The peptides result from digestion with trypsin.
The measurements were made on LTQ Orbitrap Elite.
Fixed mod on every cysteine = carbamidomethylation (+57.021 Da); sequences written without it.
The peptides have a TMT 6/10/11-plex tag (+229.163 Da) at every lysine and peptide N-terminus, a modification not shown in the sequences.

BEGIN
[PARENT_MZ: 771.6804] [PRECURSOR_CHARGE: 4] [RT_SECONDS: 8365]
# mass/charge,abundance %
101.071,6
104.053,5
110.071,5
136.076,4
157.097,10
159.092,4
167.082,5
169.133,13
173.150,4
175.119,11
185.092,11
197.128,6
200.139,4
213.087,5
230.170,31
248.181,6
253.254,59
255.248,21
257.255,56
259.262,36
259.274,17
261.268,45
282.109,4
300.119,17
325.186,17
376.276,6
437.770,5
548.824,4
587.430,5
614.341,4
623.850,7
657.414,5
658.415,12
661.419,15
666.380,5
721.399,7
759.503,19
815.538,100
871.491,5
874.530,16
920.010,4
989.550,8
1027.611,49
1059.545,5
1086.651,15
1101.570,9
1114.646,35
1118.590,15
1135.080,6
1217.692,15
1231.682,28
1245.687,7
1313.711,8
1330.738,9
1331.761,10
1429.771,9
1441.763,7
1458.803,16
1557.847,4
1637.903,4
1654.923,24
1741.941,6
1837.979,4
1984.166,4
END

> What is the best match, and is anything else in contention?
KLDPDSMPSPVQVIEDDKLNR, very strong, 99%

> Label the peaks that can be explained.
815.538 (b3) | 1027.611 (b5) | 1114.646 (b6) | 230.170 (intact tag) | 1231.682 (y8) | 1654.923 (y12) | 759.503 (y4) | 325.186 (PVQ internal) | 300.119 (PDS internal) | 1458.803 (y10) | 874.530 (y5) | 1118.590 (y7) | 1086.651 (a6) | 1217.692 (a7) | 169.133 (PV-CO internal) | 175.119 (y1) | 185.092 (PS internal) | 157.097 (PS-CO internal) | 1429.771 (b9) | 1330.738 (y9) | 1101.570 (y7-NH3) | 1313.711 (y9-NH3) | 989.550 (y6) | 1245.687 (b7) | 721.399 (y10-NH3^2) | 1441.763 (y10-NH3) | 197.128 (PV internal) | 101.071 (Imm-Q) | 1741.941 (y13) | 1135.080 (y18^2) | 437.770 (y5^2) | 871.491 (y13^2) | 167.082 (PS-H2O internal) | 213.087 (DP internal) | 587.430 (b1) | 666.380 (PVQVIE internal) | 104.053 (Imm-M) | 548.824 (b6-H2O^2) | 614.341 (b7-H2O^2) | 282.109 (PDS-H2O internal) | 920.010 (y14^2) | 1637.903 (y12-NH3)

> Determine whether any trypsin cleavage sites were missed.
2 skipped, after K1 and K18.

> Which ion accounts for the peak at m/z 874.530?
At m/z 874.530 the ion is y5, which denotes the last 5 residues (DKLNR), charge 1+.

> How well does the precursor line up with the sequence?
With a calculated m/z of 771.6808, the error comes to -0.5 ppm.

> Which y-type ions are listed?
y1, y4, y5, y6, y7, y8, y9, y10, y12, y13, y14 and y18.